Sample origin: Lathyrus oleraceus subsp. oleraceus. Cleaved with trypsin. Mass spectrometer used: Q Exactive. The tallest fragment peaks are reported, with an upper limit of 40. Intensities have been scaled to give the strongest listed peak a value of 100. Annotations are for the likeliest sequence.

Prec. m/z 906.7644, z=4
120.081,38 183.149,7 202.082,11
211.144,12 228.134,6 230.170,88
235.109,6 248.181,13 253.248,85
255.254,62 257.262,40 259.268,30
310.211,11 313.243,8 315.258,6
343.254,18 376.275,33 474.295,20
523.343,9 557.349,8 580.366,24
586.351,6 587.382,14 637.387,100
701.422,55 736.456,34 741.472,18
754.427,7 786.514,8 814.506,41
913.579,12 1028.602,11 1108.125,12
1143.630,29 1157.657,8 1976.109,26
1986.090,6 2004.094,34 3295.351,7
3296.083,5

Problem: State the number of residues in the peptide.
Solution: 26 residues in total.

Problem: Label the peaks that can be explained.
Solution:
| m/z | ion |
|---|---|
| 376.275 | y1 |
| 523.343 | y2 |
| 580.366 | y3 |
| 637.387 | y4 |
| 736.456 | y5 |
| 343.254 | b1 |
| 474.295 | b2 |
| 587.382 | b3 |
| 701.422 | b4 |
| 814.506 | b5 |
| 913.579 | b6 |
| 1028.602 | b7 |
| 1143.630 | b8 |
| 2004.094 | b13 |
| 1986.090 | b13-H2O |
| 315.258 | a1 |
| 786.514 | a5 |
| 1976.109 | a13 |
| 183.149 | int. PL-CO |
| 202.082 | int. NS |
| 211.144 | int. PL |
| 228.134 | int. LN |
| 310.211 | int. PLV |
| 586.351 | int. NNK[TMT6plex] |
| 120.081 | imm. F |
| 230.170 | tag ion |

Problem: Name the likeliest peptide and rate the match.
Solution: [TMT6plex]-LMLNLVDDFQNNK[TMT6plex]PLVLNSNFVGGFK[TMT6plex] (firm)

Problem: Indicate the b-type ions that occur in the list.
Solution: b1, b2, b3, b4, b5, b6, b7, b8 and b13.

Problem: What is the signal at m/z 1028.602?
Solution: That peak, m/z 1028.602, is b7: the first 7 residues (LMLNLVD), charge 1+.

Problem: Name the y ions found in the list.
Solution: y1, y2, y3, y4 and y5.